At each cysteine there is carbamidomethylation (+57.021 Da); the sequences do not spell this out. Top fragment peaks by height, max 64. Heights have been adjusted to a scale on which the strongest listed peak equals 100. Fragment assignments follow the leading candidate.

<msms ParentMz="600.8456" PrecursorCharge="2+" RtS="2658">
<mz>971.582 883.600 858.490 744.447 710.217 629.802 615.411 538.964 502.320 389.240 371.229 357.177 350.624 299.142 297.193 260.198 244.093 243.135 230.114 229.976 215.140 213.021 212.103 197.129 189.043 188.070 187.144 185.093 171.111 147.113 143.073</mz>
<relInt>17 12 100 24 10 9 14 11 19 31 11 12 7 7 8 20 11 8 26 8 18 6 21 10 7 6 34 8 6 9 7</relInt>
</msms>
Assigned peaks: 147.113 [y1]; 260.198 [y2]; 389.240 [y3]; 502.320 [y4]; 615.411 [y5]; 744.447 [y6]; 858.490 [y7]; 971.582 [y8]; 230.114 [b3]; 371.229 [y3-H2O]; 212.103 [b3-H2O]; 187.144 [int(TL-CO)]; 197.129 [int(TL-H2O)]; 215.140 [int(TL)]; 243.135 [int(EL)]; 244.093 [int(NE)]; 357.177 [int(LNE)]
Rank 1: GATLNELIELK
Certainty: 0.99
PTMs: none
Calculated monoisotopic mass: 1199.6762 Da
Explained intensity: 77%
Cleavages seen: 8 of 10
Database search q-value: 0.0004

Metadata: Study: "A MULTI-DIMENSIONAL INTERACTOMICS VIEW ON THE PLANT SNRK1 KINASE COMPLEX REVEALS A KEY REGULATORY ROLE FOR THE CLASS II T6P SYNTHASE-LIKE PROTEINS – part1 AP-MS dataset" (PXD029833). The analysed material came from Arabidopsis thaliana. Cleavage enzyme: trypsin.